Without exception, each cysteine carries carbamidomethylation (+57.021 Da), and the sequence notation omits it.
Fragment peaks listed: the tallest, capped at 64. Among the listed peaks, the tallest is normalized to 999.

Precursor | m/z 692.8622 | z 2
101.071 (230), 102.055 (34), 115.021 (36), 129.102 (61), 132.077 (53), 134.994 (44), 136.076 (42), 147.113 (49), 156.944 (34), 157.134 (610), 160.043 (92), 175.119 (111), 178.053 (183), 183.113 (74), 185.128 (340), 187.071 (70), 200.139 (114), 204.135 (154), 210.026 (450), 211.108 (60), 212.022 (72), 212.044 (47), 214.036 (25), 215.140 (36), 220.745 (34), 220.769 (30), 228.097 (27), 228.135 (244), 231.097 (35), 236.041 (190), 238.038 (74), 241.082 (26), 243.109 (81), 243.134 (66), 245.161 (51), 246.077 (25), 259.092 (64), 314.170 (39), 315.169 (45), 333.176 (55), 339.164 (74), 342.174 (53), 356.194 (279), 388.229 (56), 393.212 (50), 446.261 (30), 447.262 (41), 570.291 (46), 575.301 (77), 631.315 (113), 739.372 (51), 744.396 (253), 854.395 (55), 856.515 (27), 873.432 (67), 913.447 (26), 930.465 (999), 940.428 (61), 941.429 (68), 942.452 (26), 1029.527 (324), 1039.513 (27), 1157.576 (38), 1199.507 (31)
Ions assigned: 175.12: y1 | 388.23: y3 | 631.32: y5 | 744.40: y6 | 873.43: y7 | 930.47: y8 | 1029.53: y9 | 1157.58: y10 | 228.14: b2 | 356.19: b3 | 913.45: y8-17 | 570.29: y10-18^2+ | 211.11: b2-17 | 339.16: b3-17 | 200.14: a2 | 187.07: internal GE | 215.14: internal EL-28 | 243.11: internal NQ | 243.13: internal EL | 342.17: internal NQV | 101.07: Imm-Q | 102.06: Imm-E
Best hit: LNQVGELNENVR
Est. probability: 99%
Modifications: none; Intensity explained: 48%; Precursor neutral mass: 1383.710 Da; Order taken from the database: L1-N2, N8-E9, N10-V11

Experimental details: Digestion protease: trypsin. The instrument used was Orbitrap Fusion. Fragment m/z values are singly charged equivalents where a charge could be assigned, and as recorded otherwise.